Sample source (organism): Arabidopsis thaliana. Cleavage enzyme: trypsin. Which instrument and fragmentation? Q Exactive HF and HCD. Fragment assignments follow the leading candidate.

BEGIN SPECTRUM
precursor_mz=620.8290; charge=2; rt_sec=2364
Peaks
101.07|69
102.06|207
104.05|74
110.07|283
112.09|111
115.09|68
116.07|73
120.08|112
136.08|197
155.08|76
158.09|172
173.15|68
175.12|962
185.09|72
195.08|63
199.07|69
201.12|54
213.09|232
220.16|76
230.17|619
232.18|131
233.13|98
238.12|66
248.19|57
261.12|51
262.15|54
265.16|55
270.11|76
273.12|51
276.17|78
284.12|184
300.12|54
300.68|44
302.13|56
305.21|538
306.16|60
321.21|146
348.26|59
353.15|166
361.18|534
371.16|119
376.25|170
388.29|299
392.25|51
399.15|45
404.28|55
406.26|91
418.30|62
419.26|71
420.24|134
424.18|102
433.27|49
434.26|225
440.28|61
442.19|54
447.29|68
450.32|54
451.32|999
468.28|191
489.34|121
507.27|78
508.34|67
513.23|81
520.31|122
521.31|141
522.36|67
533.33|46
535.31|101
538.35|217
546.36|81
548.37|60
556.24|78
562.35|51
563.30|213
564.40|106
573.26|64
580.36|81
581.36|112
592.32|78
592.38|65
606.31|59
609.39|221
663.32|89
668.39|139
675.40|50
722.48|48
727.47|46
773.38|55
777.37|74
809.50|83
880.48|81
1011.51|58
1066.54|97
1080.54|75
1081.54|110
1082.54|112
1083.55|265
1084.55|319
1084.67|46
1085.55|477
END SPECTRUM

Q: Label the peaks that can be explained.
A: 175.12 is y1, 361.18 is y3, 573.26 is y5, 773.38 is y7, 468.28 is b1, 581.36 is b2, 668.39 is b3, 880.48 is b5, 1066.54 is b7, 158.09 is y1-NH3, 273.12 is y2-NH3, 556.24 is y5-NH3, 440.28 is a1, 284.12 is internal-PDA, 300.12 is internal-SPD, 371.16 is internal-SPDA, 399.15 is internal-PDAD, 112.09 is imm R-NH3, 136.08 is imm Y, 305.21 is intact tag

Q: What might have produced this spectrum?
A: [+304.2071]-YLSPDADR (probable, 85%)

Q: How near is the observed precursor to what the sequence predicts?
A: Error in ppm: +1.2 (calculated m/z 620.8283).

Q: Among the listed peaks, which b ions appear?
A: b1, b2, b3, b5 and b7.

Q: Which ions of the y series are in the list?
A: y1, y3, y5 and y7.

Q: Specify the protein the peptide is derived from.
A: Ubiquitin C-terminal hydrolase 12 (UBP12, Q9FPT1), residues 426 to 433; number of other genes with the same peptide: 2.